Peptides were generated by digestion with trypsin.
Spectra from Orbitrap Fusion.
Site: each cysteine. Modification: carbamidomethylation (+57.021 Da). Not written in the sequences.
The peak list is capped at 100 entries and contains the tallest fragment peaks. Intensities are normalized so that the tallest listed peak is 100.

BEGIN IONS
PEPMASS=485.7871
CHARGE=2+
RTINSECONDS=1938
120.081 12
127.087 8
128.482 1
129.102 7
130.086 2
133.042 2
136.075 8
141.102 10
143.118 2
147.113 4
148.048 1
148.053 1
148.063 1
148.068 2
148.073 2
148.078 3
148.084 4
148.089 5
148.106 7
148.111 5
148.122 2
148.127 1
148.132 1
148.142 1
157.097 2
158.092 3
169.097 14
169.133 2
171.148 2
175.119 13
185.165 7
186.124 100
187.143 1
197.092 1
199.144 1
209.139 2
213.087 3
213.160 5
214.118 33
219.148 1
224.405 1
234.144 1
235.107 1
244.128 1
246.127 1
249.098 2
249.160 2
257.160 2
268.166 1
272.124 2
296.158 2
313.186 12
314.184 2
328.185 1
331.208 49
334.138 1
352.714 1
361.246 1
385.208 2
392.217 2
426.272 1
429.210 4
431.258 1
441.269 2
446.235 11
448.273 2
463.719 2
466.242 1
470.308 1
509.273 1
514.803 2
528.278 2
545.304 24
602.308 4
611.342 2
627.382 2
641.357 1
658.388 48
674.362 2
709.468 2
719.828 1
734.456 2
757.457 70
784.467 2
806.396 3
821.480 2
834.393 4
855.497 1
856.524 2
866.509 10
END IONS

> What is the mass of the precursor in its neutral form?
The calculation (m/z − 1.00728) × 2 returns 969.560 Da.

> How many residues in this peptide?
A total of 9 residues.

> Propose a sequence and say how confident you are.
1. NVVLVDGVR [secure]

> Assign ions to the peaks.
129.10  internal GV-CO
157.10  internal GV
158.09  y1-NH3
171.15  internal VV-CO
175.12  y1
185.17  internal VL-CO
186.12  a2
197.09  b2-NH3
199.14  internal VV
213.16  internal VL
214.12  b2
257.16  y2-NH3
272.12  internal VDG
296.16  b3-NH3
313.19  b3
314.18  y3-NH3
328.19  internal LVD
331.21  y3
385.21  internal LVDG
426.27  b4
429.21  y4-NH3
446.24  y4
528.28  y5-NH3
545.30  y5
641.36  y6-NH3
658.39  y6
757.46  y7
856.52  y8

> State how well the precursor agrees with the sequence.
The error is -1.1 ppm relative to the theoretical m/z of 485.7876.

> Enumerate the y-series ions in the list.
y1, y3, y4, y5, y6, y7 and y8.